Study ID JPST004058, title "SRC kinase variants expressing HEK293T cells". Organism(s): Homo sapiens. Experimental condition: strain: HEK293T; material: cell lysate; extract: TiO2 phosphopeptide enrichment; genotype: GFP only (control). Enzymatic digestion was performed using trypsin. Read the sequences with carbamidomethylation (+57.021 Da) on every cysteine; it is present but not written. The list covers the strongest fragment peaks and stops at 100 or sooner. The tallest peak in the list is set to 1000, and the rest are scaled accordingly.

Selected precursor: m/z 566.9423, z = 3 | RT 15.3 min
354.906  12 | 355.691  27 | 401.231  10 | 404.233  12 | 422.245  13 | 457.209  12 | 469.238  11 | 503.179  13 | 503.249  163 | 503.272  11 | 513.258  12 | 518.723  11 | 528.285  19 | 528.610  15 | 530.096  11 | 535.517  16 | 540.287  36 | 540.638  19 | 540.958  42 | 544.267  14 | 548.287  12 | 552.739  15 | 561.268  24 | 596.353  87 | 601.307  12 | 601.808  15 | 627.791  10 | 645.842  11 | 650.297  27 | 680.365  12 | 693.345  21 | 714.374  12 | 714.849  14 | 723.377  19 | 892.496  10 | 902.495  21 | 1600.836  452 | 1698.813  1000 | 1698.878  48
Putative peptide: RDAGGPRPES(+79.97)PVPAGR, probability 90%
Calculated mass: 1697.7999 Da; Precursor mass error: +3.1 ppm; Intensity explained: 60%; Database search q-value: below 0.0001; Taxon: Homo sapiens; Neutral mass: 1697.805 Da; Order not fixed by the main ion series: R1-G5, P6-R7, P8-S10, P11-V12, P13-R16
Peak identities:
y6: 596.353
b5: 457.209
b7++: 355.691
b12++: 650.297
b7-NH3: 693.345
b10-H3PO4++: 503.249
b12-H3PO4++: 601.307
precursor-NH3+++: 561.268
precursor: 1698.813
b12-H3PO4++ M+1: 601.808